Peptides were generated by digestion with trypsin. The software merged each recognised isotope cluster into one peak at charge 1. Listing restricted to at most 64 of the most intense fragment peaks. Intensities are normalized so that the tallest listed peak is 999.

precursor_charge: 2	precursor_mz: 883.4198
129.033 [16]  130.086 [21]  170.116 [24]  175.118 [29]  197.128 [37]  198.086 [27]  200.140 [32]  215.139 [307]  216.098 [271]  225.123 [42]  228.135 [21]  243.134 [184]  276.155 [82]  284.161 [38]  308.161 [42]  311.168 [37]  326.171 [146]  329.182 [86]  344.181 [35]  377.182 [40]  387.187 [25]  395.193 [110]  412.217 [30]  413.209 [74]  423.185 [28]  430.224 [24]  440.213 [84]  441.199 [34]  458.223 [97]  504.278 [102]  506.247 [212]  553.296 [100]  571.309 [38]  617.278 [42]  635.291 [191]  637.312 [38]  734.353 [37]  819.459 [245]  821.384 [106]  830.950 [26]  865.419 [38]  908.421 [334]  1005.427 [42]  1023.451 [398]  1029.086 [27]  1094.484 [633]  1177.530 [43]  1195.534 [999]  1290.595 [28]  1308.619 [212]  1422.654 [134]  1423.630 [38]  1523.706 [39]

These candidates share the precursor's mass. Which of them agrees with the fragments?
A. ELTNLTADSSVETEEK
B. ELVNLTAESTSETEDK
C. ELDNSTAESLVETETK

A = ELTNLTADSSVETEEK.

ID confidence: confident, 99%
Interpreted peaks: 276.16 y2; 506.25 y4; 635.29 y5; 734.35 y6; 821.38 y7; 908.42 y8; 1023.45 y9; 1094.48 y10; 1195.53 y11; 1308.62 y12; 1422.65 y13; 1523.71 y14; 243.13 b2; 344.18 b3; 458.22 b4; 571.31 b5; 130.09 y1-NH3; 387.19 y3-H2O; 617.28 y5-H2O; 1005.43 y9-H2O; 1177.53 y11-H2O; 1290.60 y12-H2O; 225.12 b2-H2O; 326.17 b3-H2O; 440.21 b4-H2O; 441.20 b4-NH3; 553.30 b5-H2O; 215.14 a2; 198.09 int TN-H2O; 200.14 int NL-CO; 216.10 int TN; 228.14 int NL; 329.18 int LTN